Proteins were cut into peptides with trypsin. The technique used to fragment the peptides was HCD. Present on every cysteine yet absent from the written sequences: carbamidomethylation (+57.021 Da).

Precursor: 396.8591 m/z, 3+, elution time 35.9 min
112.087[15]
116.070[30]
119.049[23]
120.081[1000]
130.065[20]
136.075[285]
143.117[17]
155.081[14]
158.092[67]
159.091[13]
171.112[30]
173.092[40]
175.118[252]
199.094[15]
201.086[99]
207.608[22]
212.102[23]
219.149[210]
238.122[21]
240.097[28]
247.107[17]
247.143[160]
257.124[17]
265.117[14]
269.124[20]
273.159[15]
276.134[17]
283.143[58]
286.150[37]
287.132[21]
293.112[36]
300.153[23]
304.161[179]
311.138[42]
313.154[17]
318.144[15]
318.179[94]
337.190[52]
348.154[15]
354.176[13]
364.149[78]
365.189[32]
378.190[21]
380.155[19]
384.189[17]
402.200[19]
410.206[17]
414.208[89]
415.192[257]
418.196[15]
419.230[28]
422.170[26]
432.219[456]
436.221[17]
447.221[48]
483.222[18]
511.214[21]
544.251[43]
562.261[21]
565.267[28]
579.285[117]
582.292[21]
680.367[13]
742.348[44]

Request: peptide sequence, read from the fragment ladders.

Neutral precursor mass: 1187.555 Da, from m/z 396.8591 at charge 3+.

The y series goes from the C-terminus, and its starting value is water plus a proton (19.018):
y1 175.118: +156.100 = R
y2 304.161: +129.043 = E
y3 432.219: +128.058 = Q
y4 579.285: +147.066 = F
y5 742.348: +163.063 = Y
From the end of the y ladder to the whole peptide (MH+): 446.21 = an unread stretch

From a start of one proton (1.007), the b ions read from the N-terminal end:
b2 247.143: +246.136 = a gap that could be F + V
b3 318.179: +71.036 = A
b4 447.221: +129.042 = E

Putting the steps together: [246.136]AEYFQER. This is not a full sequence.

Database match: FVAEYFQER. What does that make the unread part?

FV accounts for the 246.136 gap (calc. 246.137).
Its calculated mass is 1187.561 Da, and the precursor gives 1187.555.

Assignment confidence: 0.99
Marked peaks:
- 175.118: y(1)
- 304.161: y(2)
- 432.219: y(3)
- 579.285: y(4)
- 742.348: y(5)
- 247.143: b(2)
- 318.179: b(3)
- 447.221: b(4)
- 158.092: y(1)-NH3
- 286.150: y(2)-H2O
- 287.132: y(2)-NH3
- 414.208: y(3)-H2O
- 415.192: y(3)-NH3
- 207.608: y(3)-H2O^2
- 562.261: y(4)-NH3
- 219.149: a(2)
- 419.230: a(4)
- 143.117: int VA-CO
- 171.112: int VA
- 173.092: int AE-CO
- 201.086: int AE
- 265.117: int EY-CO
- 276.134: int FQ
- 283.143: int YF-CO
- 293.112: int EY
- 300.153: int VAE
- 311.138: int YF
- 364.149: int AEY
- 511.214: int AEYF
- 112.087: imm. R-NH3
- 120.081: imm. F
- 136.075: imm. Y